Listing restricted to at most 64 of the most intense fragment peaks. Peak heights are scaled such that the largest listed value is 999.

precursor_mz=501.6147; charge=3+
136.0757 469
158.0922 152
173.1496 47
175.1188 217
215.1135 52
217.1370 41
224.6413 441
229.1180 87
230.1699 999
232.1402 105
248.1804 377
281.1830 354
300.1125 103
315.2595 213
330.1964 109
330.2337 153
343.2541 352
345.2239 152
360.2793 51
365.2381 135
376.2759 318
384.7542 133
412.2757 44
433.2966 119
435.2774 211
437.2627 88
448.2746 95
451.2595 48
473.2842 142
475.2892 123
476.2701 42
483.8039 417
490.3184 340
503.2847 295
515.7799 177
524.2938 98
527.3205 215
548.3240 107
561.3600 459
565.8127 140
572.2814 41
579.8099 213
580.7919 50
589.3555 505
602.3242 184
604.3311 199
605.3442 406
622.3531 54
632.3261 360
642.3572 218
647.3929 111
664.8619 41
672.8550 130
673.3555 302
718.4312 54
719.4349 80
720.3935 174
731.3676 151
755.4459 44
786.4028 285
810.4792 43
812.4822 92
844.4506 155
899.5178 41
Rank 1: [TMT6plex]-IC[Carbamidomethyl]RLEEQLGR (0.99)
Mods: a TMT 6/10/11-plex tag on the N-terminus and carbamidomethylation on C2; Monoisotopic mass: 1501.8238 Da; Precursor error: -1.0 ppm; Share of listed intensity explained: 35%; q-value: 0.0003; Protein match: Coronin-1B (CORO1B, Q9BR76); Protein's organism: Homo sapiens; Precursor neutral mass: 1501.822 Da; Stretches of unproven order: none
Interpreted peaks:
136.0757 469 ?
158.0922 152 y1-NH3
173.1496 47 ?
175.1188 217 y1
215.1135 52 y2-NH3
217.1370 41 ?
224.6413 441 ?
229.1180 87 ?
230.1699 999 whole tag
232.1402 105 y2
248.1804 377 ?
281.1830 354 ?
300.1125 103 ?
315.2595 213 a1
330.1964 109 b3^2+
330.2337 153 ?
343.2541 352 b1
345.2239 152 y3
360.2793 51 ?
365.2381 135 ?
376.2759 318 ?
384.7542 133 ?
412.2757 44 ?
433.2966 119 ?
435.2774 211 ?
437.2627 88 ?
448.2746 95 ?
451.2595 48 b5^2+
473.2842 142 y4
475.2892 123 a2
476.2701 42 ?
483.8039 417 ?
490.3184 340 ?
503.2847 295 b2
515.7799 177 b6^2+
524.2938 98 ?
527.3205 215 ?
548.3240 107 ?
561.3600 459 ?
565.8127 140 ?
572.2814 41 y9-NH3^2+
579.8099 213 b7^2+
580.7919 50 y9^2+
589.3555 505 ?
602.3242 184 y5
604.3311 199 ?
605.3442 406 ?
622.3531 54 ?
632.3261 360 ?
642.3572 218 b3-NH3
647.3929 111 ?
664.8619 41 b9^2+
672.8550 130 ?
673.3555 302 ?
718.4312 54 ?
719.4349 80 ?
720.3935 174 ?
731.3676 151 y6
755.4459 44 b4-NH3
786.4028 285 ?
810.4792 43 ?
812.4822 92 ?
844.4506 155 y7
899.5178 41 ?

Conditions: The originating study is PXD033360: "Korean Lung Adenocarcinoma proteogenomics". Sample: Homo sapiens. Recorded for this sample: material: lung tissue; clinical group: never-smoker lung adenocarcinoma without EGFR or ALK alteration; extract: tryptic peptides, high-pH reversed-phase fraction, global proteome; fraction: 19. The protease used was trypsin. Spectra were acquired by HCD fragmentation; the instrument was Q Exactive.